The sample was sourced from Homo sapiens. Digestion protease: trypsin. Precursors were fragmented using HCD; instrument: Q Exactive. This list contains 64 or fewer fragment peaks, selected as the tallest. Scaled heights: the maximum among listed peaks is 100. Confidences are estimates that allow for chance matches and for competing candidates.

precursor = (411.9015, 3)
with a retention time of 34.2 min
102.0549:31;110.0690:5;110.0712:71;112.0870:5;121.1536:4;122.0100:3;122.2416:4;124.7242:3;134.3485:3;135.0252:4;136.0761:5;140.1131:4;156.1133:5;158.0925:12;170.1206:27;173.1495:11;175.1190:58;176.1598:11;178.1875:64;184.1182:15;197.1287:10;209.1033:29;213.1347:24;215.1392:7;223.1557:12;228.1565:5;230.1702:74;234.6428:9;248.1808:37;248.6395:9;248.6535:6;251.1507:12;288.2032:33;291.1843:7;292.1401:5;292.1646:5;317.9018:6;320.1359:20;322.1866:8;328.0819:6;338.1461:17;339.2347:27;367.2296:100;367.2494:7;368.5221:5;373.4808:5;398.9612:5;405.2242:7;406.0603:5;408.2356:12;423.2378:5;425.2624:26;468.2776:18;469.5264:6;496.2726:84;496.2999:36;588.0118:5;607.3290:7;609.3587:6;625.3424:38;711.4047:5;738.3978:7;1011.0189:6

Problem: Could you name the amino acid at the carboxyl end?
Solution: Arginine, R.

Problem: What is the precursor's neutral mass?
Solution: Using (m/z − 1.00728) × 3, the mass is 1232.683 Da.

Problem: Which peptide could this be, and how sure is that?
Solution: [TMT6plex]-HEIEAHLR (near certain, 99%)

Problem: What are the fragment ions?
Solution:
102.0549 → imm E
110.0712 → imm H
112.0870 → imm R-NH3
158.0925 → y1-NH3
175.1190 → y1
184.1182 → b1^2+
209.1033 → AH internal
213.1347 → y3^2+
223.1557 → HL-CO internal
230.1702 → whole tag
248.6395 → b2^2+
248.6535 → y4^2+
251.1507 → HL internal
288.2032 → y2
320.1359 → EAH-H2O internal
322.1866 → AHL internal
338.1461 → EAH internal
339.2347 → a1
367.2296 → b1
405.2242 → b5^2+
408.2356 → y3-NH3
425.2624 → y3
468.2776 → a2
496.2726 → b2
496.2999 → y4
607.3290 → y5-H2O
609.3587 → b3
625.3424 → y5
738.3978 → b4

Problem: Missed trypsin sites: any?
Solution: No site was missed.

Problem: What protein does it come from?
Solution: Chondroitin sulfate N-acetylgalactosaminyltransferase 1 (CSGALNACT1, Q8TDX6), residues 514 to 521.

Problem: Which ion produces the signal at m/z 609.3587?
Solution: Ion b3 is the peak at m/z 609.3587: the first 3 residues (HEI), charge 1+.